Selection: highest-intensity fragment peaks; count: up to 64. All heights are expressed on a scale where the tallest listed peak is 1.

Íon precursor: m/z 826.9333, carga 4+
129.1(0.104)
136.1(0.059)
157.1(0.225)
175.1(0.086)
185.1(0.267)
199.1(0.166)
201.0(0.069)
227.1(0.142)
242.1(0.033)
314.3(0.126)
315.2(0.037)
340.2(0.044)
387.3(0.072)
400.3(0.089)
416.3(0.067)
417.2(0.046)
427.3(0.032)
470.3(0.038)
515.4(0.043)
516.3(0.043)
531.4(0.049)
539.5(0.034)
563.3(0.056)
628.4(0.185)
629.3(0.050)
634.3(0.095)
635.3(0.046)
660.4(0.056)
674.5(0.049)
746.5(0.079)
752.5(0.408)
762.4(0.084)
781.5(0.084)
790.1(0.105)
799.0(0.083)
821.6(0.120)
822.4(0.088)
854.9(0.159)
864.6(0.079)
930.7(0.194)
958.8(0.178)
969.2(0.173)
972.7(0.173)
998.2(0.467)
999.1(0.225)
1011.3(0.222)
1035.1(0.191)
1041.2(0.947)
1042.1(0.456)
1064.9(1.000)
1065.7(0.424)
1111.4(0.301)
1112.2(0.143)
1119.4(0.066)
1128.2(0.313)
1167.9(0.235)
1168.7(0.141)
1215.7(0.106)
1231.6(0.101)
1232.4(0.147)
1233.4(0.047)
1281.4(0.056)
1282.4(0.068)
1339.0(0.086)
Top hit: IAESDIDVKLSIFCEQDRILQDLEDKIR (almost certain, 99%)
Modified residues: none; Calculated mass: 3303.7021 Da; Explained intensity: 48%; Protein: Pleckstrin homology domain-containing family A member 7 (Plekha7, Q3UIL6); Protein positions: 683-710; Organism: Mus musculus; Measured neutral mass: 3303.704 Da
What each peak is:
| m/z | ion |
|---|---|
| 175.1 | y1 |
| 416.3 | y3 |
| 531.4 | y4 |
| 660.4 | y5 |
| 387.3 | y6^2+ |
| 1011.3 | y16^2+ |
| 674.5 | y16^3+ |
| 1111.4 | y18^2+ |
| 1167.9 | y19^2+ |
| 1231.6 | y20^2+ |
| 1281.4 | y21^2+ |
| 1339.0 | y22^2+ |
| 930.7 | y23^3+ |
| 969.2 | y24^3+ |
| 998.2 | y25^3+ |
| 1041.2 | y26^3+ |
| 1064.9 | y27^3+ |
| 185.1 | b2 |
| 314.3 | b3 |
| 157.1 | a2 or y1-H2O |
| 821.6 | y13^2+ or y20^3+ |

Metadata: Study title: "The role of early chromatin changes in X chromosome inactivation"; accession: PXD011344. Sample origin: Mus musculus. The protein sample was treated with trypsin for digestion. Instrument = Orbitrap Fusion; fragmentation = HCD. MS2 resolution: low (0.5 m/z tolerance).